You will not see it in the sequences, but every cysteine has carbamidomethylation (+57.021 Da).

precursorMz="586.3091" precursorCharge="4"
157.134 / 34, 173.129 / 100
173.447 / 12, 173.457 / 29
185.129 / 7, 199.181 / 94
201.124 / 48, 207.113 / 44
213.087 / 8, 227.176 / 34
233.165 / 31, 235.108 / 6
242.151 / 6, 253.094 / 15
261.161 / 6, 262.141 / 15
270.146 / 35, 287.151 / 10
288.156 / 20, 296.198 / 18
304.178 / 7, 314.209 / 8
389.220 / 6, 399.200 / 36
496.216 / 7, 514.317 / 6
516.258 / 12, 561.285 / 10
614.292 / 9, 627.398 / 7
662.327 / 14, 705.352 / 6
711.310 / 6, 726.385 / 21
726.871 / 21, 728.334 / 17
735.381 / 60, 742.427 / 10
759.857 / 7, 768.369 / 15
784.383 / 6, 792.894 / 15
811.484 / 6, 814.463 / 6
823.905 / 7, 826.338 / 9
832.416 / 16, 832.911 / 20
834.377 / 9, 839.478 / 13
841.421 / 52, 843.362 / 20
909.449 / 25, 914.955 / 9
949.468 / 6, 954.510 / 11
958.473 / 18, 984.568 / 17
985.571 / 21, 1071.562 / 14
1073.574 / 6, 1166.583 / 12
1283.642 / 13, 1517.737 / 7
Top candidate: LLSLSFPDFRPLIN(+0.98)NTNHDK (95%)
Monoisotopic mass: 2341.2066 Da; Share of listed intensity explained: 68%; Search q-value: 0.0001; Source protein: DNA polymerase III, beta subunit (dnaN, D5RAM5); Neutral mass: 2341.207 Da; Stretches of unproven order: F9-R10, P11-I13, T16-N17, D19-K20
What each peak is:
262.141 → y2 +DK
399.200 → y3 +H
614.292 → y5 +TN
728.334 → y6 +N
843.362 → y7 +N(+0.98)
1166.583 → y10 +PLI
735.381 → y12^2 +FR
792.894 → y13^2 +D
841.421 → y14^2 +P
561.285 → y14^3
914.955 → y15^2 +F
958.473 → y16^2 +S
227.176 → b2 +LL
314.209 → b3 +S
496.216 → y4-NH3
711.310 → y6-NH3
826.338 → y7-NH3
726.871 → y12-NH3^2
784.383 → y13-NH3^2
832.416 → y14-H2O^2
832.911 → y14-NH3^2
949.468 → y16-H2O^2
296.198 → b3-H2O
199.181 → a2
173.129 → LS-CO internal
201.124 → LS internal
207.113 → SF-CO internal
213.087 → PD internal
235.108 → SF internal
253.094 → HD internal
270.146 → SLS-H2O internal
288.156 → SLS internal
304.178 → FR internal
514.317 → FRPL internal
516.258 → PDFR internal

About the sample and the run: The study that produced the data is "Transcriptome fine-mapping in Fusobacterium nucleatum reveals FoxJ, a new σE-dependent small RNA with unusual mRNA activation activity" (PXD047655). The sample was obtained from Fusobacterium nucleatum subsp. nucleatum ATCC 23726. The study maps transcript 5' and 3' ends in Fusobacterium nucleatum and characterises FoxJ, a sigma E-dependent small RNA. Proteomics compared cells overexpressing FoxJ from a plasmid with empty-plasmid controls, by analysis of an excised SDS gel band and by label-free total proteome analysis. Sample conditions: strain: ATCC 23726; material: cells; genome: NZ_CP028109.1. Protease for the digest: trypsin. Acquired on Orbitrap Fusion with HCD.